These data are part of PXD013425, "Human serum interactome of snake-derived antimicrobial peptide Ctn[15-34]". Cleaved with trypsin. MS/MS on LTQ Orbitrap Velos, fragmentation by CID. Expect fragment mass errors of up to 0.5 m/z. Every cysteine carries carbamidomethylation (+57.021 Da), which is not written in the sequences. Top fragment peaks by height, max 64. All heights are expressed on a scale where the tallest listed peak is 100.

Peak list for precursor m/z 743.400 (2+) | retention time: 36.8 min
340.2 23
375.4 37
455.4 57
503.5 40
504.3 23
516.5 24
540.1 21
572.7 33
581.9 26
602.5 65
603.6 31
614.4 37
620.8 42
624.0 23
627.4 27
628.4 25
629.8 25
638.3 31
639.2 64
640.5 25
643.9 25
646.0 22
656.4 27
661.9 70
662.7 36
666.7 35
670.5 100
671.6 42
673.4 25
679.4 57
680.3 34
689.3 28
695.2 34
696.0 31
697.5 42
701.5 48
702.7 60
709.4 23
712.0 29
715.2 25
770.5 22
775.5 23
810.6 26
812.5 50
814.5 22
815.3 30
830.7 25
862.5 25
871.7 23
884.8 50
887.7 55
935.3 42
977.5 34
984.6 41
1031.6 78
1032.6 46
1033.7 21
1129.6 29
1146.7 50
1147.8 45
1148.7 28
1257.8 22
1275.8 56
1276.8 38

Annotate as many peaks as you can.
y10 1031.6
y5 602.5
b4 455.4
y12 1275.8
y8 887.7
y11 1146.7
y6 701.5
y10 iso1 1032.6
y11 iso1 1147.8
y4 503.5
y12 iso1 1276.8
y13++ 695.2
y5 iso1 603.6
b7 656.4
y7 830.7
y10++ 516.5
b3 340.2
y12-H2O 1257.8

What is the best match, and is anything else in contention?
* PIEDGSGEVVLSRK, 0.99